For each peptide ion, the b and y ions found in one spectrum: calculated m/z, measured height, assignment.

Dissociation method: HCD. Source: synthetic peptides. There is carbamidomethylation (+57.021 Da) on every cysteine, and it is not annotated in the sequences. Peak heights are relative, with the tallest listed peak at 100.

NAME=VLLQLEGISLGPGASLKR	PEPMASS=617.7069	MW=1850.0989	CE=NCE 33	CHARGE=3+
m/z (Th) & Int. & Annotation \\
1397.81 & 7 & y(14) \\
1284.73 & 8 & y(13) \\
1155.68 & 16 & y(12) \\
985.58 & 54 & y(10) \\
898.55 & 20 & y(9) \\
819.98 & 54 & y(16)++ \\
785.46 & 91 & y(8) \\
763.44 & 31 & y(15)++ \\
728.44 & 60 & y(7) \\
699.41 & 59 & y(14)++ \\
642.87 & 37 & y(13)++ \\
631.39 & 16 & y(6) \\
578.35 & 31 & y(12)++ \\
549.84 & 9 & y(11)++ \\
503.33 & 10 & y(4) \\
493.29 & 30 & y(10)++ \\
449.78 & 12 & y(9)++ \\
393.24 & 36 & y(8)++ \\
364.72 & 44 & y(7)++ \\
326.24 & 13 & b(3) \\
303.21 & 7 & y(2) \\
213.16 & 100 & b(2) \\
175.12 & 28 & y(1) \\

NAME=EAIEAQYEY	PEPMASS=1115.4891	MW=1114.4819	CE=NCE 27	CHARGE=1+
m/z (Th) & Int. & Annotation \\
934.42 & 42 & b(8) \\
915.41 & 8 & y(7) \\
805.37 & 100 & b(7) \\
802.33 & 10 & y(6) \\
673.28 & 18 & y(5) \\
642.31 & 99 & b(6) \\
602.25 & 38 & y(4) \\
514.25 & 60 & b(5) \\
474.19 & 41 & y(3) \\
443.21 & 47 & b(4) \\
314.17 & 52 & b(3) \\
201.09 & 25 & b(2) \\
182.08 & 3 & y(1) \\

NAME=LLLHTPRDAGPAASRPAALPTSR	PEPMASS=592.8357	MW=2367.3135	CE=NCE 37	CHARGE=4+
m/z (Th) & Int. & Annotation \\
812.46 & 38 & y(8) \\
769.41 & 7 & y(16)++ \\
752.42 & 33 & y(22)+++ \\
714.72 & 100 & y(21)+++ \\
711.89 & 15 & y(15)++ \\
677.03 & 100 & y(20)+++ \\
676.38 & 10 & y(14)++ \\
647.86 & 8 & y(13)++ \\
644.37 & 5 & y(6) \\
631.34 & 81 & y(19)+++ \\
599.34 & 9 & y(12)++ \\
599.34 & 9 & b(18)+++ \\
597.66 & 60 & y(18)+++ \\
573.34 & 3 & y(5) \\
565.31 & 8 & y(17)+++ \\
563.82 & 4 & y(11)++ \\
460.25 & 15 & y(4) \\
432.25 & 6 & y(13)+++ \\
406.73 & 3 & y(8)++ \\
230.63 & 4 & y(4)++ \\
227.18 & 43 & b(2) \\
175.12 & 15 & y(1) \\

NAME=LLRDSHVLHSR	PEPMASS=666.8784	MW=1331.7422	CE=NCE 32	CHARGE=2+
m/z (Th) & Int. & Annotation \\
950.48 & 60 & y(8) \\
934.55 & 75 & b(8) \\
835.45 & 75 & y(7) \\
821.46 & 20 & b(7) \\
611.36 & 17 & y(5) \\
610.34 & 16 & y(10)++ \\
579.82 & 19 & b(10)++ \\
553.79 & 22 & y(9)++ \\
536.31 & 28 & b(9)++ \\
512.29 & 30 & y(4) \\
498.30 & 61 & b(4) \\
399.21 & 27 & y(3) \\
262.15 & 26 & y(2) \\
175.12 & 100 & y(1) \\

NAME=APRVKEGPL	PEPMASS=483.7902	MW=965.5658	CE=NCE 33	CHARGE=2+
m/z (Th) & Int. & Annotation \\
895.54 & 8 & y(8) \\
798.48 & 6 & y(7) \\
738.43 & 91 & b(7) \\
681.40 & 58 & b(6) \\
642.38 & 8 & y(6) \\
552.36 & 47 & b(5) \\
543.31 & 7 & y(5) \\
448.27 & 30 & y(8)++ \\
424.27 & 8 & b(4) \\
418.24 & 33 & b(8)++ \\
415.22 & 3 & y(4) \\
399.75 & 2 & y(7)++ \\
369.72 & 13 & b(7)++ \\
341.21 & 2 & b(6)++ \\
286.18 & 31 & y(3) \\
229.15 & 100 & y(2) \\
169.10 & 3 & b(2) \\
132.10 & 2 & y(1) \\

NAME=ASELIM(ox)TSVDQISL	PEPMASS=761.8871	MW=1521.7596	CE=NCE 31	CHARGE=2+
m/z (Th) & Int. & Annotation \\
1191.56 & 17 & b(11) \\
1063.50 & 9 & b(10) \\
761.40 & 65 & y(7) \\
661.32 & 13 & b(6) \\
514.29 & 26 & b(5) \\
460.28 & 5 & y(4) \\
401.20 & 42 & b(4) \\
332.22 & 6 & y(3) \\
288.12 & 30 & b(3) \\
219.13 & 100 & y(2) \\
159.08 & 8 & b(2) \\
132.10 & 29 & y(1) \\

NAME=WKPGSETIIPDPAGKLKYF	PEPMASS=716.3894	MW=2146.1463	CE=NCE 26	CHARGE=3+
m/z (Th) & Int. & Annotation \\
1248.70 & 4 & y(11) \\
1224.63 & 8 & b(11) \\
1135.61 & 34 & y(10) \\
1038.56 & 3 & y(9) \\
1012.55 & 22 & b(9) \\
981.04 & 1 & y(18)++ \\
923.53 & 23 & y(8) \\
916.99 & 100 & y(17)++ \\
910.01 & 3 & b(17)++ \\
899.46 & 22 & b(8) \\
868.47 & 1 & y(16)++ \\
839.96 & 1 & y(15)++ \\
826.48 & 4 & y(7) \\
796.44 & 1 & y(14)++ \\
786.38 & 6 & b(7) \\
755.45 & 5 & y(6) \\
731.92 & 1 & y(13)++ \\
624.85 & 5 & y(11)++ \\
612.82 & 1 & b(11)++ \\
570.33 & 2 & y(4) \\
568.31 & 55 & y(10)++ \\
555.30 & 1 & b(10)++ \\
519.78 & 1 & y(9)++ \\
506.78 & 4 & b(9)++ \\
462.27 & 53 & y(8)++ \\
457.24 & 3 & y(3) \\
450.23 & 9 & b(8)++ \\
413.74 & 1 & y(7)++ \\
412.23 & 1 & b(3) \\
393.69 & 3 & b(7)++ \\
378.23 & 1 & y(6)++ \\
349.72 & 1 & y(5)++ \\
329.15 & 7 & y(2) \\
315.18 & 33 & b(2) \\
166.09 & 5 & y(1) \\

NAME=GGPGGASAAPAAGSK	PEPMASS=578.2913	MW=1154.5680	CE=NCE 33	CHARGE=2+
m/z (Th) & Int. & Annotation \\
944.48 & 37 & y(12) \\
922.44 & 4 & b(13) \\
887.46 & 39 & y(11) \\
830.44 & 29 & y(10) \\
759.40 & 77 & y(9) \\
672.37 & 32 & y(8) \\
626.29 & 3 & b(9) \\
601.33 & 32 & y(7) \\
555.25 & 3 & b(8) \\
549.78 & 7 & y(14)++ \\
530.29 & 55 & y(6) \\
521.27 & 100 & y(13)++ \\
484.22 & 4 & b(7) \\
433.24 & 3 & y(5) \\
397.18 & 24 & b(6) \\
362.20 & 9 & y(4) \\
326.15 & 21 & b(5) \\
291.17 & 10 & y(3) \\
269.12 & 20 & b(4) \\
234.14 & 2 & y(2) \\
212.10 & 18 & b(3) \\
147.11 & 5 & y(1) \\

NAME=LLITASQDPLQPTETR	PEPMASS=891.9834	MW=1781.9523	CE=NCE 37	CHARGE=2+
m/z (Th) & Int. & Annotation \\
1556.79 & 2 & y(14) \\
1443.71 & 10 & y(13) \\
1342.66 & 8 & y(12) \\
1271.62 & 14 & y(11) \\
1184.59 & 5 & y(10) \\
1056.53 & 9 & y(9) \\
941.51 & 100 & y(8) \\
844.45 & 3 & y(7) \\
731.37 & 6 & y(6) \\
603.31 & 53 & y(5) \\
441.31 & 3 & b(4) \\
405.21 & 2 & y(3) \\
340.26 & 3 & b(3) \\
276.17 & 17 & y(2) \\
227.18 & 35 & b(2) \\
175.12 & 8 & y(1) \\

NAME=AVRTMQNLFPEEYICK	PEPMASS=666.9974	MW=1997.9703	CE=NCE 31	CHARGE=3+
m/z (Th) & Int. & Annotation \\
1085.50 & 16 & y(8) \\
1061.56 & 24 & b(9) \\
938.43 & 100 & y(7) \\
914.49 & 52 & b(8) \\
841.38 & 13 & y(6) \\
801.40 & 79 & b(7) \\
712.33 & 24 & y(5) \\
687.36 & 21 & b(6) \\
583.29 & 15 & y(4) \\
543.25 & 6 & y(8)++ \\
469.72 & 48 & y(7)++ \\
457.75 & 16 & b(8)++ \\
428.26 & 2 & b(4) \\
420.23 & 14 & y(3) \\
401.21 & 25 & b(7)++ \\
344.18 & 6 & b(6)++ \\
327.21 & 4 & b(3) \\
307.14 & 29 & y(2) \\
171.11 & 5 & b(2) \\
147.11 & 25 & y(1) \\

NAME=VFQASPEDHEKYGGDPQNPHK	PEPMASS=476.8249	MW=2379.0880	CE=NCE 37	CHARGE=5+
m/z (Th) & Int. & Annotation \\
1369.65 & 2 & y(12) \\
1240.61 & 4 & y(11) \\
1112.51 & 10 & y(10) \\
949.45 & 21 & y(9) \\
924.42 & 4 & y(16)++ \\
892.43 & 5 & y(8) \\
875.89 & 4 & y(15)++ \\
874.39 & 1 & b(8) \\
835.41 & 3 & y(7) \\
811.37 & 7 & y(14)++ \\
753.86 & 4 & y(13)++ \\
745.33 & 2 & b(20)+++ \\
744.84 & 2 & b(13)++ \\
720.38 & 93 & y(6) \\
685.33 & 12 & y(12)++ \\
645.63 & 2 & y(17)+++ \\
623.33 & 21 & y(5) \\
620.81 & 3 & y(11)++ \\
616.62 & 16 & y(16)+++ \\
584.26 & 3 & y(15)+++ \\
570.75 & 3 & b(10)++ \\
541.25 & 4 & y(14)+++ \\
506.23 & 2 & b(9)++ \\
502.91 & 3 & y(13)+++ \\
495.27 & 23 & y(4) \\
475.23 & 4 & y(9)++ \\
446.24 & 7 & b(4) \\
418.21 & 2 & y(7)++ \\
381.22 & 100 & y(3) \\
375.20 & 22 & b(3) \\
360.69 & 89 & y(6)++ \\
312.17 & 3 & y(5)++ \\
284.17 & 68 & y(2) \\
247.14 & 33 & b(2) \\
191.12 & 4 & y(3)++ \\
147.11 & 29 & y(1) \\

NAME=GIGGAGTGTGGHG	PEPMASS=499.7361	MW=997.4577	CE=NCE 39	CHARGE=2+
m/z (Th) & Int. & Annotation \\
828.36 & 39 & y(11) \\
771.34 & 10 & y(10) \\
714.32 & 13 & y(9) \\
643.28 & 46 & y(8) \\
586.26 & 19 & y(7) \\
485.21 & 53 & y(6) \\
462.22 & 1 & b(12)++ \\
428.19 & 29 & y(5) \\
386.17 & 1 & y(10)++ \\
356.19 & 1 & b(5) \\
327.14 & 57 & y(4) \\
293.63 & 1 & y(7)++ \\
285.16 & 5 & b(4) \\
270.12 & 35 & y(3) \\
243.11 & 25 & y(6)++ \\
228.13 & 13 & b(3) \\
213.10 & 100 & y(2) \\
171.11 & 50 & b(2) \\

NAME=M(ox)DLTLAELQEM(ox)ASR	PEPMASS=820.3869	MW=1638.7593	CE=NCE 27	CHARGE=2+
m/z (Th) & Int. & Annotation \\
1492.73 & 2 & y(13) \\
1377.70 & 9 & y(12) \\
1264.62 & 59 & y(11) \\
1163.57 & 54 & y(10) \\
1160.55 & 3 & b(10) \\
1050.49 & 100 & y(9) \\
979.45 & 61 & y(8) \\
903.45 & 5 & b(8) \\
850.41 & 38 & y(7) \\
790.37 & 7 & b(7) \\
737.32 & 32 & y(6) \\
689.36 & 3 & y(12)++ \\
661.32 & 12 & b(6) \\
609.27 & 17 & y(5) \\
590.29 & 11 & b(5) \\
582.29 & 2 & y(10)++ \\
480.22 & 9 & y(4) \\
477.20 & 33 & b(4) \\
376.15 & 61 & b(3) \\
333.19 & 9 & y(3) \\
263.07 & 42 & b(2) \\
262.15 & 7 & y(2) \\
175.12 & 5 & y(1) \\

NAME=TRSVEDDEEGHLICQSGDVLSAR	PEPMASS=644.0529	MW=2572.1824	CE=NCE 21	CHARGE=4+
m/z (Th) & Int. & Annotation \\
1065.47 & 12 & y(19)++ \\
1064.47 & 14 & b(19)++ \\
1014.93 & 63 & b(18)++ \\
957.42 & 7 & b(17)++ \\
932.48 & 3 & y(9) \\
928.91 & 11 & b(16)++ \\
885.39 & 39 & b(15)++ \\
821.36 & 49 & b(14)++ \\
804.42 & 28 & y(8) \\
803.35 & 4 & b(7) \\
776.69 & 3 & b(21)+++ \\
747.67 & 3 & b(20)+++ \\
741.35 & 98 & b(13)++ \\
717.39 & 57 & y(7) \\
710.65 & 5 & y(19)+++ \\
709.98 & 6 & b(19)+++ \\
688.33 & 3 & b(6) \\
684.80 & 25 & b(12)++ \\
676.96 & 15 & b(18)+++ \\
660.37 & 30 & y(6) \\
629.30 & 2 & y(17)+++ \\
628.26 & 4 & b(11)++ \\
619.61 & 38 & b(16)+++ \\
603.30 & 4 & y(11)++ \\
590.60 & 6 & b(15)+++ \\
573.30 & 2 & b(5) \\
547.91 & 11 & b(14)+++ \\
546.76 & 5 & y(10)++ \\
545.34 & 27 & y(5) \\
531.22 & 3 & b(9)++ \\
494.57 & 2 & b(13)+++ \\
466.70 & 2 & b(8)++ \\
446.27 & 100 & y(4) \\
402.71 & 6 & y(8)++ \\
402.18 & 3 & b(7)++ \\
359.20 & 3 & y(7)++ \\
333.19 & 46 & y(3) \\
330.69 & 3 & y(6)++ \\
273.17 & 10 & y(5)++ \\
246.16 & 6 & y(2) \\
223.64 & 4 & y(4)++ \\
175.12 & 3 & y(1) \\